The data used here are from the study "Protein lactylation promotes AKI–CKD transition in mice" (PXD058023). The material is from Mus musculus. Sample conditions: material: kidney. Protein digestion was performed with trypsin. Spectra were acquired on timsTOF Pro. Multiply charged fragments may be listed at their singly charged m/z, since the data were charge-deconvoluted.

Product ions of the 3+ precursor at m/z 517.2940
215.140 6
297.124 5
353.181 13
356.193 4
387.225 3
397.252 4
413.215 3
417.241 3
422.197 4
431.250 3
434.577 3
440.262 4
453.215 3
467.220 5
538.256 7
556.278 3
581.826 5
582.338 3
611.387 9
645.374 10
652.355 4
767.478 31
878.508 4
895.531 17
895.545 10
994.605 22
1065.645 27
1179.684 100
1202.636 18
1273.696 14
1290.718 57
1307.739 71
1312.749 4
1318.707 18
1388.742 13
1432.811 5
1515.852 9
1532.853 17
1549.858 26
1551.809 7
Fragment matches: y3 +HIK (397.252), y4 +K(+86.04) (611.387), y6 +GV (767.478), y7 +Q (895.531), y8 +V (994.605), y9 +A (1065.645), y10 +N (1179.684), y11 +Q (1307.739), b5 (556.278), y7-17 (878.508), y10-17^2+ (581.826), y11-17 (1290.718), b3-18 (353.181), b4-18 (467.220), b5-18 (538.256), a2 (215.140), int(IQN) (356.193), int(QNAV) (413.215)
First choice: EIQNAVQGVK(+86.04)HIK (fairly confident, 90%)
Mods: hydroxyisobutyrylation on K10
Elemental formula: C68H116N20O21
Calculated monoisotopic mass: 1548.8624 Da
Matched intensity: 68%
Protein match: Clusterin (Clu, Q06890)
Residues: 44-56
Organism: Mus musculus
Residues the ladder does not order: E1-I2, G8-V9, H11-K13